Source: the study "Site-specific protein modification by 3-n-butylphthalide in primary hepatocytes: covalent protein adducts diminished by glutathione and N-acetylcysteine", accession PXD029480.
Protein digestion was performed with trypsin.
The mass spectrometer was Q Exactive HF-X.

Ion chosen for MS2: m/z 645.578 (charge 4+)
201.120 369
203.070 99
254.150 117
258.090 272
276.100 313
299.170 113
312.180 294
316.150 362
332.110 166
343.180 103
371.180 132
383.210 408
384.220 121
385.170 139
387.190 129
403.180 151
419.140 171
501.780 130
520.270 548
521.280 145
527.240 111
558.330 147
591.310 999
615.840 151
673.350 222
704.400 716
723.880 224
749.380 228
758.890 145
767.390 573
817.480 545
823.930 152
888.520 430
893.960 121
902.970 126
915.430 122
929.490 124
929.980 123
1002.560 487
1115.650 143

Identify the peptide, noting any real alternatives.
GMSISDLAGTLSTDDLNALIAHAHR, probability 0.99

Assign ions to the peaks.
312.18 → y2
383.21 → y3
520.27 → y4
591.31 → y5
704.40 → y6
817.48 → y7
888.52 → y8
1002.56 → y9
501.78 → y9^2
1115.65 → y10
558.33 → y10^2
615.84 → y11^2
673.35 → y12^2
723.88 → y13^2
767.39 → y14^2
823.93 → y15^2
902.97 → y17^2
276.10 → b3
758.89 → y14-NH3^2
893.96 → y17-H2O^2
929.49 → y18-H2O^2
929.98 → y18-NH3^2
258.09 → b3-H2O
371.18 → b4-H2O
915.43 → b10-H2O
299.17 → int(LNA)
316.15 → int(ISD)
332.11 → int(TDD)
387.19 → int(SDLA)
403.18 → int(SISD)
419.14 → int(STDD)

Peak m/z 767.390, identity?
The peak at m/z 767.390 is the ion y14^2, which here means the last 14 residues (STDDLNALIAHAHR), charge 2+.